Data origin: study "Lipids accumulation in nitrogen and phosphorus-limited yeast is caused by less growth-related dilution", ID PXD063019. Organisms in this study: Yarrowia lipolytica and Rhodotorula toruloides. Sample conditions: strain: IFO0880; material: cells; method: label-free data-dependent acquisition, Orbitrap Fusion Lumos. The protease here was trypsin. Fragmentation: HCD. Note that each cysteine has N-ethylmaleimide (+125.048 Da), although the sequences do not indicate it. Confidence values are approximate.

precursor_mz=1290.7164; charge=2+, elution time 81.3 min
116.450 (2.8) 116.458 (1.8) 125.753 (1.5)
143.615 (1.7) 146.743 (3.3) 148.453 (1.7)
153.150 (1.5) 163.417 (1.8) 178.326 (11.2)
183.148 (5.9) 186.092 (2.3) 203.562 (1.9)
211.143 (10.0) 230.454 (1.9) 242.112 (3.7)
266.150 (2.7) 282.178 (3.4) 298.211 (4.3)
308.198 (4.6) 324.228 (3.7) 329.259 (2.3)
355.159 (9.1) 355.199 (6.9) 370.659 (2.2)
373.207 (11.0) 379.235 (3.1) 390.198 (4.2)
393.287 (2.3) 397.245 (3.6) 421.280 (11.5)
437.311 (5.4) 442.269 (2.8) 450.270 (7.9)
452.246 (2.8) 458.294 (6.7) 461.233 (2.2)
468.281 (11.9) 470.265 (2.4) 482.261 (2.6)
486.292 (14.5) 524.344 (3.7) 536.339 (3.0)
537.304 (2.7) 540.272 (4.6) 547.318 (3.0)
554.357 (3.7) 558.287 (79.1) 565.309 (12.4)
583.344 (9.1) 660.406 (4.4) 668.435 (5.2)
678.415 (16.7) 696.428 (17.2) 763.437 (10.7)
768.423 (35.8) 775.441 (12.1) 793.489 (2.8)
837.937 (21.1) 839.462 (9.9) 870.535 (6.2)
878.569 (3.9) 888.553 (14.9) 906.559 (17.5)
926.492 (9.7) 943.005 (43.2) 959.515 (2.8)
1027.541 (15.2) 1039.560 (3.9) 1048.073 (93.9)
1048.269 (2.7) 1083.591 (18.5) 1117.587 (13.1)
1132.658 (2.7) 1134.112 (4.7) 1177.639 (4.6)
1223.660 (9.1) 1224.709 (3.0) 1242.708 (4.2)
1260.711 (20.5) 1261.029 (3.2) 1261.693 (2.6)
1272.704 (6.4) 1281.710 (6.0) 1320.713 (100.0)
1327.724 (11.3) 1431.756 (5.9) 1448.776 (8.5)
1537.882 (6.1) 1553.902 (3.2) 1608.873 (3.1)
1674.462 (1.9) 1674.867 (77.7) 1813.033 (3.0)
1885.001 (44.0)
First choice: LLSTAPLPLPEQPPVTSAPIPANEK
How sure: high, 99%
Competing matches: none close
Modifications: none; Elemental formula: C118H194N28O36; Calculated monoisotopic mass: 2579.4211 Da; Mass error: -1.1 ppm; Cleavages seen: 17 of 24; Protein match: ADC synthase (FGENESH: predicted gene_7.14, A0A0K3CFQ4); Neutral mass: 2579.418 Da; Residues whose order the peaks leave open: P8-L9, P10-E11, P14-V15, P19-I20, N23-K25
What each peak is: y_3 = 390.198 | y_4 = 461.233 | y_5 = 558.287 | y_7 = 768.423 | y_8 = 839.462 | y_9 = 926.492 | y_10 = 1027.541 | y_12 = 1223.660 | y_13 = 1320.713 | y_14 = 1448.776 | y_16 = 1674.867 | y_16++ = 837.937 | y_18 = 1885.001 | y_18++ = 943.005 | y_20++ = 1048.073 | y_21++ = 1083.591 | y_22++ = 1134.112 | y_23++ = 1177.639 | b_5 = 486.292 | b_6 = 583.344 | b_7 = 696.428 | b_9 = 906.559 | b_11 = 1132.658 | b_12 = 1260.711 | b_15 = 1553.902 | y_5-H2O = 540.272 | y_14-NH3 = 1431.756 | y_20-NH3++ = 1039.560 | b_4-H2O = 397.245 | b_5-H2O = 468.281 | b_7-H2O = 678.415 | b_9-H2O = 888.553 | b_12-H2O = 1242.708 | a_5 = 458.294 | a_7 = 668.435 | a_9 = 878.569 | parent-H2O++ = 1281.710 | int PL-CO = 183.148 | int PL = 211.143 | int PLP = 308.198 | int LPL = 324.228 | int PEQ = 355.159 | int LSTA = 373.207 | int APLP = 379.235 | int PLPL = 421.280 | int PPVTS = 482.261